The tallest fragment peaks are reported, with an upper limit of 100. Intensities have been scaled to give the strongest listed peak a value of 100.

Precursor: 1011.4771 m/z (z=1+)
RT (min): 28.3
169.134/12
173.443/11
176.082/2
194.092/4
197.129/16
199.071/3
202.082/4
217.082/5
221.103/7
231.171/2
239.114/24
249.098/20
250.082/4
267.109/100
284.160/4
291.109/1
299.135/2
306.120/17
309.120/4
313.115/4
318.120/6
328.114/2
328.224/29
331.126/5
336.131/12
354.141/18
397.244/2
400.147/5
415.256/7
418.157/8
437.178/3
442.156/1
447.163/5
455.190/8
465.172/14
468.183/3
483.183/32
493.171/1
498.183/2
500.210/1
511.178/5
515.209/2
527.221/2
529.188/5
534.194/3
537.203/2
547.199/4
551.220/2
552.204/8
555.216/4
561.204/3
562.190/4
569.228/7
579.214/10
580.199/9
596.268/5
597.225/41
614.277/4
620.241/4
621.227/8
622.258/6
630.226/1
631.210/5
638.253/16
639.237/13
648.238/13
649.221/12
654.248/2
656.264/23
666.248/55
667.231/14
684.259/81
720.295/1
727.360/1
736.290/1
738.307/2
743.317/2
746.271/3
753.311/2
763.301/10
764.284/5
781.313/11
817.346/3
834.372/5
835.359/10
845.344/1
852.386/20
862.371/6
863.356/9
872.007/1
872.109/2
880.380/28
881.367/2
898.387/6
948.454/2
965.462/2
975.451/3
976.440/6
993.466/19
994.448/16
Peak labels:
- 231.171: y2 +VI
- 328.224: y3 +P
- 415.256: y4 +S
- 267.109: b2 +HE
- 354.141: b3 +S
- 483.183: b4 +E
- 597.225: b5 +N
- 684.259: b6 +S
- 781.313: b7 +P
- 880.380: b8 +V
- 397.244: y4-H2O
- 727.360: y7-H2O
- 465.172: b4-H2O
- 579.214: b5-H2O
- 580.199: b5-NH3
- 666.248: b6-H2O
- 667.231: b6-NH3
- 763.301: b7-H2O
- 764.284: b7-NH3
- 862.371: b8-H2O
- 863.356: b8-NH3
- 239.114: a2
- 455.190: a4
- 569.228: a5
- 656.264: a6
- 852.386: a8
- 993.466: p-H2O
- 994.448: p-NH3
- 169.134: internal PV-CO
- 197.129: internal PV
- 199.071: internal ES-H2O
- 202.082: internal NS
- 217.082: internal ES
- 284.160: internal SPV
- 299.135: internal NSP
- 313.115: internal SEN-H2O
- 331.126: internal SEN
- 418.157: internal SENS
Plausible peptides: {"HESENSPVI": "near certain"}
PTMs: none | Monoisotopic mass: 1010.4669 Da | Precursor mass error: +2.9 ppm | Share of listed intensity explained: 69% | Backbone bonds with an ion: 7 of 8 | Species: Homo sapiens | Neutral mass: 1010.470 Da | Residues the ladder does not order: H1-E2

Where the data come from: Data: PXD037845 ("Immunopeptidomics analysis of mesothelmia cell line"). Sample origin: Homo sapiens. Proteolytic digestion was not part of the sample preparation. The instrument in this experiment was Orbitrap Fusion.